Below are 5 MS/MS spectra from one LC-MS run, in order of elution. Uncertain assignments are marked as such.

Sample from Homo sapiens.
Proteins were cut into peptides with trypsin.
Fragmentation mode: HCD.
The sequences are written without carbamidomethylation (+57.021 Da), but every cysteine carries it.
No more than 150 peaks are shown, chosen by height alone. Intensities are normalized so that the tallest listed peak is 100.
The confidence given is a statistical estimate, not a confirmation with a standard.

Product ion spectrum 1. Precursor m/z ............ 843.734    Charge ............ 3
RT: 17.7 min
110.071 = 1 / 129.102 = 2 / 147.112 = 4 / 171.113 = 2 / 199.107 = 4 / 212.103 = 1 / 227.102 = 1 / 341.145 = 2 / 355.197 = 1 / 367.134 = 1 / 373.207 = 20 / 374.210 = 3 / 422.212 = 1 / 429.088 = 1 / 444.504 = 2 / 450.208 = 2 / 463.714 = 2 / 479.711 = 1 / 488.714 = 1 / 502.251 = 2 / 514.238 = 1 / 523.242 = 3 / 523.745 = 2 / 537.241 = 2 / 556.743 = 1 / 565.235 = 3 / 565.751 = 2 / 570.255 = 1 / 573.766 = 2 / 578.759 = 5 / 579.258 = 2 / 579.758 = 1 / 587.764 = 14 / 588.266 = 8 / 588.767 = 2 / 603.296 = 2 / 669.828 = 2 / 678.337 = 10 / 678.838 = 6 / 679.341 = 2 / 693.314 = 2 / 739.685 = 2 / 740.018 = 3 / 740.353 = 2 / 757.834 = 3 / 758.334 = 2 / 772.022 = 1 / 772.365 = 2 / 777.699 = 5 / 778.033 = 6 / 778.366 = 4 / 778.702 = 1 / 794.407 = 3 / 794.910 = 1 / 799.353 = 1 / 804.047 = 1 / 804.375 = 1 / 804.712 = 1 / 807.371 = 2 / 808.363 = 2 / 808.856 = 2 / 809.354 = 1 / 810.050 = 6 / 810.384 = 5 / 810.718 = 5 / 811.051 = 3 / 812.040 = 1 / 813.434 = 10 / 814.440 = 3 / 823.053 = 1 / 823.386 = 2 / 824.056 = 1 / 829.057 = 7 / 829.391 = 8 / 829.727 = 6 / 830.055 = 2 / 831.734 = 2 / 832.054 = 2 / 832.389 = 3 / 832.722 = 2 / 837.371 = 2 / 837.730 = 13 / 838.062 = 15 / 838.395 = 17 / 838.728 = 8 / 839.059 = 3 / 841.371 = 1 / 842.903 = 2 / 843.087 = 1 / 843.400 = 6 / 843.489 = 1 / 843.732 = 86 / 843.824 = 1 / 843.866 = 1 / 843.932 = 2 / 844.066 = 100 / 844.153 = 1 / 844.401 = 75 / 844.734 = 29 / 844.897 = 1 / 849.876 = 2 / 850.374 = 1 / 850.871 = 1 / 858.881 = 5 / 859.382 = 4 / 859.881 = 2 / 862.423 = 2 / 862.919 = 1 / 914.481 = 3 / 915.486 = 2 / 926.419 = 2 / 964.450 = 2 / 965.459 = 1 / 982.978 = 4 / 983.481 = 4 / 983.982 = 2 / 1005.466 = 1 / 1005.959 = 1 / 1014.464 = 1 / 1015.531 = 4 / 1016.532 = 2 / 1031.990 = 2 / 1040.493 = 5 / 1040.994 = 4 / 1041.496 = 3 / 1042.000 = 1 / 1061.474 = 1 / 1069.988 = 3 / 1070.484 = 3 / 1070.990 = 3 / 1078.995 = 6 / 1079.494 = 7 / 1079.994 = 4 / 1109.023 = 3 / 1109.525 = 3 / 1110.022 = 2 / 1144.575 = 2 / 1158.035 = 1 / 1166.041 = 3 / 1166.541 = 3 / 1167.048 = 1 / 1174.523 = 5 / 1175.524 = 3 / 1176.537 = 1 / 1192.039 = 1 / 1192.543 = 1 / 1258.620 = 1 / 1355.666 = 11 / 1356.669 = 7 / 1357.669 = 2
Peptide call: TPNHDGGKHTEPNETTPLTEPEK (prob. 99%)
Intensity explained: 61% | Backbone bonds with an ion: 17 of 22 | Stretches of unproven order: G6-K8, H9-T10, P17-L18, P21-E22
Peak identities:
147.112,y1
373.207,y3
502.251,y4
603.296,y5
813.434,y7
914.481,y8
1015.531,y9
1144.575,y10
1258.620,y11
1355.666,y12
678.337,y12 2+
982.978,y18 2+
1040.493,y19 2+
1109.023,y20 2+
739.685,y20 3+
1166.041,y21 2+
777.699,y21 3+
810.050,y22 3+
199.107,b2
450.208,b4
565.235,b5
807.371,b8
523.242,b10 2+
1174.523,b11
587.764,b11 2+
693.314,b13 2+
757.834,b14 2+
808.363,b15 2+
858.881,b16 2+
1014.464,b19 2+
1078.995,b20 2+
1192.039,b22 2+
129.102,y1-H2O
355.197,y3-H2O
669.828,y12-NH3 2+
1031.990,y19-NH3 2+
926.419,b9-H2O
463.714,b9-H2O 2+
514.238,b10-H2O 2+
578.759,b11-H2O 2+
799.353,b15-H2O 2+
849.876,b16-H2O 2+
1005.466,b19-H2O 2+
1069.988,b20-H2O 2+
171.113,a2
422.212,a4
537.241,a5
837.730,p-H2O 3+
843.732,p 3+
212.103,int PN
227.102,int EP
341.145,int EPN
367.134,int NHD
110.071,imm. H
374.210,y3 isotope
523.745,b10 2+ isotope
579.258,b11-H2O 2+ isotope
579.758,b11-H2O 2+ 2nd isotope
588.266,b11 2+ isotope
588.767,b11 2+ 2nd isotope
678.838,y12 2+ isotope
679.341,y12 2+ 2nd isotope
740.018,y20 3+ isotope
740.353,y20 3+ 2nd isotope
758.334,b14 2+ isotope
778.033,y21 3+ isotope
778.366,y21 3+ 2nd isotope
778.702,y21 3+ 3rd isotope
810.384,y22 3+ isotope
810.718,y22 3+ 2nd isotope
811.051,y22 3+ 3rd isotope
814.440,y7 isotope
838.062,p-H2O 3+ isotope
838.395,p-H2O 3+ 2nd isotope
838.728,p-H2O 3+ 3rd isotope
850.374,b16-H2O 2+ isotope
850.871,b16-H2O 2+ 2nd isotope
859.382,b16 2+ isotope
859.881,b16 2+ 2nd isotope
915.486,y8 isotope
983.481,y18 2+ isotope
983.982,y18 2+ 2nd isotope
1005.959,b19-H2O 2+ isotope
1016.532,y9 isotope
1040.994,y19 2+ isotope
1041.496,y19 2+ 2nd isotope
1042.000,y19 2+ 3rd isotope
1070.484,b20-H2O 2+ isotope
1070.990,b20-H2O 2+ 2nd isotope
1079.494,b20 2+ isotope
1079.994,b20 2+ 2nd isotope
1109.525,y20 2+ isotope
1110.022,y20 2+ 2nd isotope
1166.541,y21 2+ isotope
1167.048,y21 2+ 2nd isotope
1175.524,b11 isotope
1176.537,b11 2nd isotope
1192.543,b22 2+ isotope
1356.669,y12 isotope
1357.669,y12 2nd isotope

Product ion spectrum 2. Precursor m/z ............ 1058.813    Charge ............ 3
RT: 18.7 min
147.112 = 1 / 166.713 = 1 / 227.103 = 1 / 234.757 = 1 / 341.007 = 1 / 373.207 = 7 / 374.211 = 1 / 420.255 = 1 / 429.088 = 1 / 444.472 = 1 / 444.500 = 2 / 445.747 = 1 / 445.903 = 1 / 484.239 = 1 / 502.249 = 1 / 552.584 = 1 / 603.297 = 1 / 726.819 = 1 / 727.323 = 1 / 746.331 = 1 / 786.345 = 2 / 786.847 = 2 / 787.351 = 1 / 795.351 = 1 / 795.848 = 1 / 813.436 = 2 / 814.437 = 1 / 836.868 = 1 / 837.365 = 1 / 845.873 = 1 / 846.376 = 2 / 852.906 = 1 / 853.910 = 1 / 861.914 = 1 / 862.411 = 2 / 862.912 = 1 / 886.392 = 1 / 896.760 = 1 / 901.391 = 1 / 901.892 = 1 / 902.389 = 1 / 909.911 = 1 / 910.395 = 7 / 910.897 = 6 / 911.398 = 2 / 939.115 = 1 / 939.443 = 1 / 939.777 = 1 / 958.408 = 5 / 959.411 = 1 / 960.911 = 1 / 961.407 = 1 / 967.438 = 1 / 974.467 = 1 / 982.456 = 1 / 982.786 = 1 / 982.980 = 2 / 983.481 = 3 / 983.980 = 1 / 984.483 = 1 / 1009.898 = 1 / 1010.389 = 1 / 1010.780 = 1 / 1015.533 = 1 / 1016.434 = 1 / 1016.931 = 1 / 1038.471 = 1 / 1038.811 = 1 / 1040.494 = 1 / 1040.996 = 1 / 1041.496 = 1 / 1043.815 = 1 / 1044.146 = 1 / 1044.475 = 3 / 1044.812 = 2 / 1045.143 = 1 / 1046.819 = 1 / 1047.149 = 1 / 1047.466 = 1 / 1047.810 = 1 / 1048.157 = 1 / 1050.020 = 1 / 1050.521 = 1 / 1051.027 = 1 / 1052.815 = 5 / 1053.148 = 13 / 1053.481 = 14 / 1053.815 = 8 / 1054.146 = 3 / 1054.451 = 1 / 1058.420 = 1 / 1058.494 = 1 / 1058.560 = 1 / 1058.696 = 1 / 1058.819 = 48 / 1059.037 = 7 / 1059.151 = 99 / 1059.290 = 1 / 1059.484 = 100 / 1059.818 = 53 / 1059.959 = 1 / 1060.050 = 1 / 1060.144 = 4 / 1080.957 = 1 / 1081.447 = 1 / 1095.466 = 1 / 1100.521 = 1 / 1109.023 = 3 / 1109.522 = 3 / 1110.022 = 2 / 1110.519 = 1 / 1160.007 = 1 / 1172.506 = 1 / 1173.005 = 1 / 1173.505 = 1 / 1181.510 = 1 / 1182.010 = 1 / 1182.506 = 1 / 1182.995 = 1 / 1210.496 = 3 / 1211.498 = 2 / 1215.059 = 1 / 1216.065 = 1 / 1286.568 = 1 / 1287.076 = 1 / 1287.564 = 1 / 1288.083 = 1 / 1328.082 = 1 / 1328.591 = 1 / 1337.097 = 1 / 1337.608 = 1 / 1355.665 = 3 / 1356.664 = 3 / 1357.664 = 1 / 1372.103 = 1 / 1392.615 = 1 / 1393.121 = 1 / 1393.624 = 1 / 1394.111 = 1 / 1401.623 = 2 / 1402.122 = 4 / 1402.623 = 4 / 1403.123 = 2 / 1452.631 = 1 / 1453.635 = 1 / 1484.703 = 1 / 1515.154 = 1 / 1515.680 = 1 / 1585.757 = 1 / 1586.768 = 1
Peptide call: TEEERTPN[+0.9840]HDGGKHTEPNETTPLTEPEK (prob. 99%)
Intensity explained: 89% | Backbone bonds with an ion: 14 of 27 | Stretches of unproven order: T1-T6, P7-N8, G11-K13, P17-E19, P22-L23, P26-E27
Peak identities:
147.112,y1
373.207,y3
502.249,y4
603.297,y5
813.436,y7
1015.533,y9
1355.665,y12
1484.703,y13
1585.757,y14
861.914,y15 2+
982.980,y18 2+
1040.494,y19 2+
1109.023,y20 2+
1215.059,y22 2+
746.331,b6
958.408,b8
1095.466,b9
1210.496,b10
1452.631,b13
726.819,b13 2+
795.351,b14 2+
845.873,b15 2+
910.395,b16 2+
1181.510,b21 2+
1286.568,b23 2+
1337.097,b24 2+
1401.623,b25 2+
484.239,y4-H2O
852.906,y15-H2O 2+
974.467,y18-NH3 2+
786.345,b14-H2O 2+
836.868,b15-H2O 2+
901.391,b16-H2O 2+
1172.506,b21-H2O 2+
1392.615,b25-H2O 2+
1182.506,a10
1052.815,p-H2O 3+
1053.148,p-NH3 3+
1058.819,p 3+
227.103,int EP
374.211,y3 isotope
727.323,b13 2+ isotope
786.847,b14-H2O 2+ isotope
787.351,b14-H2O 2+ 2nd isotope
795.848,b14 2+ isotope
814.437,y7 isotope
837.365,b15-H2O 2+ isotope
846.376,b15 2+ isotope
862.411,y15 2+ isotope
862.912,y15 2+ 2nd isotope
901.892,b16-H2O 2+ isotope
902.389,b16-H2O 2+ 2nd isotope
910.897,b16 2+ isotope
911.398,b16 2+ 2nd isotope
959.411,b8 isotope
983.481,y18 2+ isotope
983.980,y18 2+ 2nd isotope
984.483,y18 2+ 3rd isotope
1040.996,y19 2+ isotope
1041.496,y19 2+ 2nd isotope
1053.481,p-NH3 3+ isotope
1053.815,p-NH3 3+ 2nd isotope
1054.146,p-NH3 3+ 3rd isotope
1059.151,p 3+ isotope
1059.484,p 3+ 2nd isotope
1059.818,p 3+ 3rd isotope
1109.522,y20 2+ isotope
1110.022,y20 2+ 2nd isotope
1110.519,y20 2+ 3rd isotope
1173.005,b21-H2O 2+ isotope
1173.505,b21-H2O 2+ 2nd isotope
1182.010,b21 2+ isotope
1211.498,b10 isotope
1287.076,b23 2+ isotope
1337.608,b24 2+ isotope
1356.664,y12 isotope
1357.664,y12 2nd isotope
1393.121,b25-H2O 2+ isotope
1393.624,b25-H2O 2+ 2nd isotope
1402.122,b25 2+ isotope
1402.623,b25 2+ 2nd isotope
1403.123,b25 2+ 3rd isotope
1453.635,b13 isotope
1586.768,y14 isotope

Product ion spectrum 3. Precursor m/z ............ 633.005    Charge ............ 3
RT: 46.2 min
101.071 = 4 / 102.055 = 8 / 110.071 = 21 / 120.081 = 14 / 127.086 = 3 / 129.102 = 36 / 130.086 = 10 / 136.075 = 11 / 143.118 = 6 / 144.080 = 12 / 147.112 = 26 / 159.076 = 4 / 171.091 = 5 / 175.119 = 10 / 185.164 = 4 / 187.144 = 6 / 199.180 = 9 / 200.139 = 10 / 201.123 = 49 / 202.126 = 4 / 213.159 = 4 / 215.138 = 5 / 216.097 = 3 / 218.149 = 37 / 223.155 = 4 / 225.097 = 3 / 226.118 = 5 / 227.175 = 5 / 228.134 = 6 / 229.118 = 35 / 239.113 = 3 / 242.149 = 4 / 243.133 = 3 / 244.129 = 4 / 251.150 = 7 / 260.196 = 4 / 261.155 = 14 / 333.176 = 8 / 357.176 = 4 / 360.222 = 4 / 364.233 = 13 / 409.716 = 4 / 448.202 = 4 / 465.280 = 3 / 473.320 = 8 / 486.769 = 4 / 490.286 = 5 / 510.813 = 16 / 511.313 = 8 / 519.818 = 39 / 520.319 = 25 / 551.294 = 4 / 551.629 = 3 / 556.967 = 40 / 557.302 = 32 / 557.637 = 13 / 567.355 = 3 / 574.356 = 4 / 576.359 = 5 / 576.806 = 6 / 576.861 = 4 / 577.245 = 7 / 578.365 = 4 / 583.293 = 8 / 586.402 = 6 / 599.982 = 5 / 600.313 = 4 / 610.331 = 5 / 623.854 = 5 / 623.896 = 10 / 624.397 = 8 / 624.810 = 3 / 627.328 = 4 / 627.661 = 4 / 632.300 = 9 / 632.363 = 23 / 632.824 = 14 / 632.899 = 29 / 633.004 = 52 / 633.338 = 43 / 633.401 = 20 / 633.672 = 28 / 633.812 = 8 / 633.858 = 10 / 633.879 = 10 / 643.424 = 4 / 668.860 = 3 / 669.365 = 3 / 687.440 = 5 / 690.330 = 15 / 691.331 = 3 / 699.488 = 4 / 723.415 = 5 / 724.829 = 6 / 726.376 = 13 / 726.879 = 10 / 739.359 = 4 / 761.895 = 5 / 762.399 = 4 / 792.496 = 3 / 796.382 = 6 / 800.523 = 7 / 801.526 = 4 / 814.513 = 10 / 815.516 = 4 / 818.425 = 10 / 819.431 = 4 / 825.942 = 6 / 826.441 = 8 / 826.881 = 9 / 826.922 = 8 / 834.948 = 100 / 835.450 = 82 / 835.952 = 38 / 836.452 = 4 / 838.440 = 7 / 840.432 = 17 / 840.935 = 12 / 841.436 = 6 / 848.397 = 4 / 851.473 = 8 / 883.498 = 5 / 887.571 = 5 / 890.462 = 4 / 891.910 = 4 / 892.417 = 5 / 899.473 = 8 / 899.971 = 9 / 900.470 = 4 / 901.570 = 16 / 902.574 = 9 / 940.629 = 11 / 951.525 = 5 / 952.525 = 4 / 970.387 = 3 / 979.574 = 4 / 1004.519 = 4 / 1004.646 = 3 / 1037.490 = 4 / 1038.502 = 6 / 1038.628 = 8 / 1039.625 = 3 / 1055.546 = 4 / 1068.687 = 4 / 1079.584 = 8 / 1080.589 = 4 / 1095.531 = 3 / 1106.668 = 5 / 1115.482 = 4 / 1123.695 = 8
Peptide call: VEPLRNELQKLEDDAK (prob. 99%)
Intensity explained: 53% | Backbone bonds with an ion: 11 of 15 | Stretches of unproven order: P3-E7
Peak identities:
147.112,y1
218.149,y2
333.176,y3
448.202,y4
577.245,y5
690.330,y6
818.425,y7
409.716,y7 2+
834.948,y14 2+
556.967,y14 3+
899.473,y15 2+
599.982,y15 3+
229.118,b2
838.440,b7
951.525,b8
1079.584,b9
840.432,b14 2+
129.102,y1-H2O
130.086,y1-NH3
200.139,y2-H2O
825.942,y14-H2O 2+
826.441,y14-NH3 2+
890.462,y15-H2O 2+
201.123,a2
627.328,p-NH3 3+
633.004,p 3+
357.176,int NEL
610.331,int PLRNE
723.415,int PLRNEL
101.071,imm. Q
102.055,imm. E
202.126,a2 isotope
557.302,y14 3+ isotope
557.637,y14 3+ 2nd isotope
600.313,y15 3+ isotope
627.661,p-NH3 3+ isotope
633.338,p 3+ isotope
633.672,p 3+ 2nd isotope
691.331,y6 isotope
819.431,y7 isotope
835.450,y14 2+ isotope
835.952,y14 2+ 2nd isotope
836.452,y14 2+ 3rd isotope
840.935,b14 2+ isotope
841.436,b14 2+ 2nd isotope
899.971,y15 2+ isotope
900.470,y15 2+ 2nd isotope
952.525,b8 isotope
1080.589,b9 isotope

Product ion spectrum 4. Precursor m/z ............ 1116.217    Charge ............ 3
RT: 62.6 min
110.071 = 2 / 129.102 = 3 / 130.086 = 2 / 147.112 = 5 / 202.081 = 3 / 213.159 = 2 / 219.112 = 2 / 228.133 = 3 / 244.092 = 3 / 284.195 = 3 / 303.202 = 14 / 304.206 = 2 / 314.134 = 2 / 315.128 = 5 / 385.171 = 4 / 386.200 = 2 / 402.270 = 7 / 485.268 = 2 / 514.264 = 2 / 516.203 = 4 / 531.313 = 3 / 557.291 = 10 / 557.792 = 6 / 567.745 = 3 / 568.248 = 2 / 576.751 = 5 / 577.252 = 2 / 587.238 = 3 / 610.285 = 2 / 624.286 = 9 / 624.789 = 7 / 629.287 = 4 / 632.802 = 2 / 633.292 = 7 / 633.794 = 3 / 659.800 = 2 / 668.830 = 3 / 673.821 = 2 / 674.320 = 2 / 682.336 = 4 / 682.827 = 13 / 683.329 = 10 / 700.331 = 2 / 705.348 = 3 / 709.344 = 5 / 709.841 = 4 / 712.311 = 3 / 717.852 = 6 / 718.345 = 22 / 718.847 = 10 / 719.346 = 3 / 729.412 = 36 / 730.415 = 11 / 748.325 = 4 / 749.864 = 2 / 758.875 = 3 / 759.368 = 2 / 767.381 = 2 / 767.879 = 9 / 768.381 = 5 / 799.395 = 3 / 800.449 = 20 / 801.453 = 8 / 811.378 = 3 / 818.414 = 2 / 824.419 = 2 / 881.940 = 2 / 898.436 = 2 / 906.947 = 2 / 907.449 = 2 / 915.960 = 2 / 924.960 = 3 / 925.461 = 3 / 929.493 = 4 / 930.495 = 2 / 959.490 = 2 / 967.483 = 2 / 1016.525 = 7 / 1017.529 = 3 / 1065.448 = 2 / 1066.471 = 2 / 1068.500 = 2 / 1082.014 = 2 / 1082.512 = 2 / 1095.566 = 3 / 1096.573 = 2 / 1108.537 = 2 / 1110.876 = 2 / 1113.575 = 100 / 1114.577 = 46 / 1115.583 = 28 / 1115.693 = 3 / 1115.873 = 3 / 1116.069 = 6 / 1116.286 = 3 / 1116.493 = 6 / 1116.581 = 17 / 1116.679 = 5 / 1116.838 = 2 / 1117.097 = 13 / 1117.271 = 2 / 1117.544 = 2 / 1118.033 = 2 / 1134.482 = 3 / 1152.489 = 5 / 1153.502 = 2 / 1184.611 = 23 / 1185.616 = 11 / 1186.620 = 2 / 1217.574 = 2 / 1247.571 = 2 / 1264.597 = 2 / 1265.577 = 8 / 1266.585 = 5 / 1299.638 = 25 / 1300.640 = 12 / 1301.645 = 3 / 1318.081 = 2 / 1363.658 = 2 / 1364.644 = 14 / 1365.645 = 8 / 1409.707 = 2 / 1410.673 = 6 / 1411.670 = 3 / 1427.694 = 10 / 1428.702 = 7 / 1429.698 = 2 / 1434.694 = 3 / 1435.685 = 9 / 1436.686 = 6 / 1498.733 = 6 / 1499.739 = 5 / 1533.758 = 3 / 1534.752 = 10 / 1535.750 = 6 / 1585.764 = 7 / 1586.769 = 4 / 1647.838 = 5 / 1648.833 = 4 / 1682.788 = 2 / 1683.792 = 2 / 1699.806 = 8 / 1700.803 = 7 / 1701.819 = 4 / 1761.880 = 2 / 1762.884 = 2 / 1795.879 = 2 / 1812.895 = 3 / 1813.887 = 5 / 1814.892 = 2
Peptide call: AFNN[+0.9840]KGDGPYSLVAVINSAQDAPSEAPTEVGVK (prob. 50%); else AFN[+0.9840]NKGDGPYSLVAVINSAQDAPSEAPTEVGVK (prob. 50%)
Peak identities under the best match:
147.112,y1
303.202,y3
402.270,y4
531.313,y5
729.412,y7
800.449,y8
929.493,y9
1016.525,y10
1113.575,y11
557.291,y11 2+
1184.611,y12
1299.638,y13
1427.694,y14
1498.733,y15
749.864,y15 2+
1585.764,y16
1699.806,y17
1812.895,y18
906.947,y18 2+
219.112,b2
633.292,b6
748.325,b7
1152.489,b11
576.751,b11 2+
1265.577,b12
1364.644,b13
682.827,b13 2+
1435.685,b14
718.345,b14 2+
1534.752,b15
767.879,b15 2+
1647.838,b16
824.419,b16 2+
1761.880,b17
924.960,b18 2+
1082.014,b21 2+
129.102,y1-H2O
130.086,y1-NH3
1095.566,y11-H2O
1410.673,y14-NH3
705.348,y14-H2O 2+
1682.788,y17-NH3
1795.879,y18-NH3
898.436,y18-NH3 2+
1134.482,b11-H2O
567.745,b11-H2O 2+
1247.571,b12-H2O
624.286,b12-H2O 2+
673.821,b13-H2O 2+
709.344,b14-H2O 2+
758.875,b15-H2O 2+
915.960,b18-H2O 2+
1108.537,b22-H2O 2+
202.081,int NS
213.159,int LV
228.133,int IN
244.092,int QD
284.195,int LVA
314.134,int PSE
315.128,int AQD
385.171,int APSE
386.200,int INSA
304.206,y3 isotope
557.792,y11 2+ isotope
568.248,b11-H2O 2+ isotope
577.252,b11 2+ isotope
624.789,b12-H2O 2+ isotope
674.320,b13-H2O 2+ isotope
683.329,b13 2+ isotope
709.841,b14-H2O 2+ isotope
718.847,b14 2+ isotope
719.346,b14 2+ 2nd isotope
730.415,y7 isotope
768.381,b15 2+ isotope
801.453,y8 isotope
907.449,y18 2+ isotope
925.461,b18 2+ isotope
930.495,y9 isotope
1017.529,y10 isotope
1082.512,b21 2+ isotope
1096.573,y11-H2O isotope
1114.577,y11 isotope
1115.583,y11 2nd isotope
1153.502,b11 isotope
1185.616,y12 isotope
1186.620,y12 2nd isotope
1266.585,b12 isotope
1300.640,y13 isotope
1301.645,y13 2nd isotope
1365.645,b13 isotope
1411.670,y14-NH3 isotope
1428.702,y14 isotope
1429.698,y14 2nd isotope
1436.686,b14 isotope
1499.739,y15 isotope
1535.750,b15 isotope
1586.769,y16 isotope
1648.833,b16 isotope
1683.792,y17-NH3 isotope
1700.803,y17 isotope
1701.819,y17 2nd isotope
1762.884,b17 isotope
1813.887,y18 isotope
1814.892,y18 2nd isotope

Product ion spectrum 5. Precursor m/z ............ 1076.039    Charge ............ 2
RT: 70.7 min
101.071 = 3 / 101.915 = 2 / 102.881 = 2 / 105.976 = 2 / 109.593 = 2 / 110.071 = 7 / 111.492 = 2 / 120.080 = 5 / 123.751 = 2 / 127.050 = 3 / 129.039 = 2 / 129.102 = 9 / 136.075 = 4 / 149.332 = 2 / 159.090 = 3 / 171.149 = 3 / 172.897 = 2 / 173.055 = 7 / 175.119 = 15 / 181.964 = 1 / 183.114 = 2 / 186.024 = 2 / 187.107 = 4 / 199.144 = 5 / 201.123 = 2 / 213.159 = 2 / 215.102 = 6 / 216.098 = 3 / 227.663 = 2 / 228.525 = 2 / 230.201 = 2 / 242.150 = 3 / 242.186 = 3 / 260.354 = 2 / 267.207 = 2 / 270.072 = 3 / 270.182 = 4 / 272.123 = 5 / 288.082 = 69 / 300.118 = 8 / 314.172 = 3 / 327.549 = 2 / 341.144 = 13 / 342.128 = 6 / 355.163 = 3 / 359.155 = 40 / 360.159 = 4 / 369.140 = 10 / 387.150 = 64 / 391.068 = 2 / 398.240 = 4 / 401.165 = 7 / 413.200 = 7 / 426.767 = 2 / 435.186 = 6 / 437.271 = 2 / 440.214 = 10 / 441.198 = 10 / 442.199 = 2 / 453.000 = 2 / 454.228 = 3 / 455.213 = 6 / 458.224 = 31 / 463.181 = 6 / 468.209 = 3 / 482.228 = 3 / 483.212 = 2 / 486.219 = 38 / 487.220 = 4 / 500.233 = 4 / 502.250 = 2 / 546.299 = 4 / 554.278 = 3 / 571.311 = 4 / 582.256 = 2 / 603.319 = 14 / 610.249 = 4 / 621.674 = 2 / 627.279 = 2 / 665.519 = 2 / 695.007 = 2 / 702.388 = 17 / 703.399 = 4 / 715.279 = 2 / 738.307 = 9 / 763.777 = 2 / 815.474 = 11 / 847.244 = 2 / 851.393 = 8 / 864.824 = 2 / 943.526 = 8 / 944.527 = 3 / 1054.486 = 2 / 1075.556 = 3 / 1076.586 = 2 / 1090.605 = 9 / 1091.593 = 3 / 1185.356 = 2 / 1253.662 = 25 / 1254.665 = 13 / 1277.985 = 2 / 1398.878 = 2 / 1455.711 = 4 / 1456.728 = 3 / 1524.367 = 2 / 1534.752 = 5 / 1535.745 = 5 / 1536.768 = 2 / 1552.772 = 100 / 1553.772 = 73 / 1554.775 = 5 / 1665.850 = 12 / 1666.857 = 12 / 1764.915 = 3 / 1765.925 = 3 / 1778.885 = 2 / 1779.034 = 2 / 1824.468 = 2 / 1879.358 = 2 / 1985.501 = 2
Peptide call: N[+0.9840]GDVVIPSDYFQIVGGSNLR (prob. 99%)
Intensity explained: 76% | Backbone bonds with an ion: 14 of 19 | Stretches of unproven order: N1-G2, S8-D9, G16-L19
Peak identities:
175.119,y1
546.299,y5
603.319,y6
702.388,y7
815.474,y8
943.526,y9
1090.605,y10
1253.662,y11
1455.711,y13
1552.772,y14
1665.850,y15
1764.915,y16
173.055,b2
288.082,b3
387.150,b4
486.219,b5
1534.752,y14-H2O
1535.745,y14-NH3
270.072,b3-H2O
369.140,b4-H2O
468.209,b5-H2O
359.155,a4
458.224,a5
171.149,int VV-CO
187.107,int DV-CO
199.144,int VV
213.159,int VI
215.102,int DV
242.150,int QI
270.182,int IVG
272.123,int GDV
300.118,int PSD
314.172,int DVV
398.240,int QIVG
413.200,int IPSD
463.181,int PSDY
610.249,int PSDYF
738.307,int PSDYFQ
101.071,imm. Q
120.080,imm. F
136.075,imm. Y
360.159,a4 isotope
487.220,b5 isotope
944.527,y9 isotope
1254.665,y11 isotope
1553.772,y14 isotope
1554.775,y14 2nd isotope
1666.857,y15 isotope
1765.925,y16 isotope